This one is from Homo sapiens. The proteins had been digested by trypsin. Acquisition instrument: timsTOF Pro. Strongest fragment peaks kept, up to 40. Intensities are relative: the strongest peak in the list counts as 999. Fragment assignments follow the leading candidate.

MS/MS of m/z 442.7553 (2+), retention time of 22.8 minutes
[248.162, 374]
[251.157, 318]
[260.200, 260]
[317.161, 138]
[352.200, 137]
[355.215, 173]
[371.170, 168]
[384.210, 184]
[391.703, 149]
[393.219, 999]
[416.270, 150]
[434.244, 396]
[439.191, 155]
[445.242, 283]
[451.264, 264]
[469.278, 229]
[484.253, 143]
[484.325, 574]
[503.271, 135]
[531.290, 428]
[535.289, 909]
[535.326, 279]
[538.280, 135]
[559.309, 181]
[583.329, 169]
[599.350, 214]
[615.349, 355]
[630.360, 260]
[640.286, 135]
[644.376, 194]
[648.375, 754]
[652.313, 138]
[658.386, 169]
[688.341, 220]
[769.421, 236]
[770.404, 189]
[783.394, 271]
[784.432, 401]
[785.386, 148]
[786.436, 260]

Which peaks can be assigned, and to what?
248.16 [y2 +TK], 434.24 [y3 +W], 535.29 [y4 +T], 648.38 [y5 +L], 393.22 [y6(2+) +H], 451.26 [b4], 630.36 [y5-H2O], 384.21 [y6-H2O(2+)], 352.20 [internal-HLT], 538.28 [internal-HLTW]

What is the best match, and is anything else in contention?
1) VHLTWTK	near certain, 98%